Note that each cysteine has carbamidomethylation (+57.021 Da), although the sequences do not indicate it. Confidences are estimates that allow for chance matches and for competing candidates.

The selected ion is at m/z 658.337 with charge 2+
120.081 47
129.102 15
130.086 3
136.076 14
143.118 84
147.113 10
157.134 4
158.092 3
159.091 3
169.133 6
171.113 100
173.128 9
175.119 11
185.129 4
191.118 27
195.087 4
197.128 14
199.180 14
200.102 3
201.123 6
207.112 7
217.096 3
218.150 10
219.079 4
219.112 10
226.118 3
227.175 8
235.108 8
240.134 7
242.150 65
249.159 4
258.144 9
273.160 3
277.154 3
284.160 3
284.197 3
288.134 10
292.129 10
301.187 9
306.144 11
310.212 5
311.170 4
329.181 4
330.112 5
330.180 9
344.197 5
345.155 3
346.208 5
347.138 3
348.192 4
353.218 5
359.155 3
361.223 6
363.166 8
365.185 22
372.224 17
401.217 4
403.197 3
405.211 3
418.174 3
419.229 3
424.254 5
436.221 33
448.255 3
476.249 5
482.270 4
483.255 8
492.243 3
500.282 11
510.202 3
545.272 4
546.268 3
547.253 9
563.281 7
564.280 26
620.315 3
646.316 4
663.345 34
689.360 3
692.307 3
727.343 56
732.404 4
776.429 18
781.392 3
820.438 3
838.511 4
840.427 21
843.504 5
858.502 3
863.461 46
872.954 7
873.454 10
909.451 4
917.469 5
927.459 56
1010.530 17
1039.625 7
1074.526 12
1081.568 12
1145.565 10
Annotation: imm(F) 120.081, y1-H2O 129.102, y1-NH3 130.086, imm(Y) 136.076, a2 143.118, y1 147.113, internal LA-CO 157.134, b2 171.113, internal LA 185.129, internal AF-CO 191.118, internal QA 200.102, y2-NH3 201.123, internal FS-CO 207.112, internal FS-H2O 217.096, y2 218.150, internal AM(ox) 219.079, internal AF 219.112, internal FS 235.108, b3 242.150, internal LY-CO 249.159, internal LY 277.154, internal AFS-H2O 288.134, internal YQ 292.129, y3-CH4SO 301.187, internal AFS 306.144, internal FSL-H2O 330.180, internal QAM(ox) 347.138, internal FSL 348.192, internal YQA 363.166, y3 365.185, y4-CH4SO 372.224, internal LYQ 405.211, internal QAM(ox)A 418.174, internal LAFS 419.229, y4 436.221, a5 448.255, b5 476.249, internal SLYQ 492.243, y5-CH4SO 500.282, internal YQAM(ox) 510.202, y5-NH3 547.253, y5 564.280, y6-CH4SO 663.345, y6 727.343, y7-CH4SO 776.429, y7 840.427, y8-CH4SO 863.461, y8-H2O 909.451, y8 927.459, y9-CH4SO 1010.530, y9 1074.526, y10-CH4SO 1081.568, y10 1145.565
Possible sequences: {"GLAFSLYQAM(ox)AK": 0.99}
Modifications: oxidation on M10 | Order not shown by the fragments: G1-L2

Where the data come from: Sample from Homo sapiens. Conditions of this sample: clinical group: histologically normal; time: fetal; material: gut; extract: basic reversed-phase peptide fractionation; method: basic reversed-phase fractionation, LTQ Orbitrap Elite; fraction: 03. These are HCD spectra.